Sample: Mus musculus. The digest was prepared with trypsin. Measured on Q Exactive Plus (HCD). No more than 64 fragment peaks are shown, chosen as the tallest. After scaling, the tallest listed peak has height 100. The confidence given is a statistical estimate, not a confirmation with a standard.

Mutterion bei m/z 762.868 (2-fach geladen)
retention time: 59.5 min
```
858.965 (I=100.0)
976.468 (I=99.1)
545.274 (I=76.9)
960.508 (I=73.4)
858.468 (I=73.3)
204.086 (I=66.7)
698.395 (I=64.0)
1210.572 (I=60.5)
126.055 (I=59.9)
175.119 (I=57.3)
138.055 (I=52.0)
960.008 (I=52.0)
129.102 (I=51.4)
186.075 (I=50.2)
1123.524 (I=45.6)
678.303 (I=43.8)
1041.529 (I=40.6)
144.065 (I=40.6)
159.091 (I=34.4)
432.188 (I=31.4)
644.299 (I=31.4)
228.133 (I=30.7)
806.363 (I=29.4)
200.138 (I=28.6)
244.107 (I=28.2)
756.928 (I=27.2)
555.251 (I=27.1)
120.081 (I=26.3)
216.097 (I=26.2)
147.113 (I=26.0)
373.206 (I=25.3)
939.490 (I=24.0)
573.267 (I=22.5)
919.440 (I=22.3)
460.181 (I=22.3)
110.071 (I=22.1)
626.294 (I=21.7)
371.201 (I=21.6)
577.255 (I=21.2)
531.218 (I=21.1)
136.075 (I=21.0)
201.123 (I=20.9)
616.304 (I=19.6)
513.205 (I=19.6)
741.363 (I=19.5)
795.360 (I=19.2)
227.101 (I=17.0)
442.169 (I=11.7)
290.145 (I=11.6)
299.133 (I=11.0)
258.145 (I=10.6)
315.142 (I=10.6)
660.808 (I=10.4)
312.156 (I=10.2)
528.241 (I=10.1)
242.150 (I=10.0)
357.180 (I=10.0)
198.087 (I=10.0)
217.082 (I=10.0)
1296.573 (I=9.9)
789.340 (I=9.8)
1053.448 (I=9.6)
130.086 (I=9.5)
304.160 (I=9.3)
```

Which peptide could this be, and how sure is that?
- VSQSFGLQTASEDR (confidence 0.99)

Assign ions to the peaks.
120.08 [immonium F], 175.12 [y1], 290.15 [y2], 577.26 [y5], 660.81 [y12-H2O++], 678.30 [y6], 789.34 [y7-NH3], 806.36 [y7], 919.44 [y8], 976.47 [y9], 1210.57 [y11]

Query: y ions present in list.
y1, y2, y5, y6, y7, y8, y9 and y11.

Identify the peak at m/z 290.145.
m/z 290.145 = y2; the last 2 residues (DR), charge 1+.

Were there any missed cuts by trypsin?
None were missed.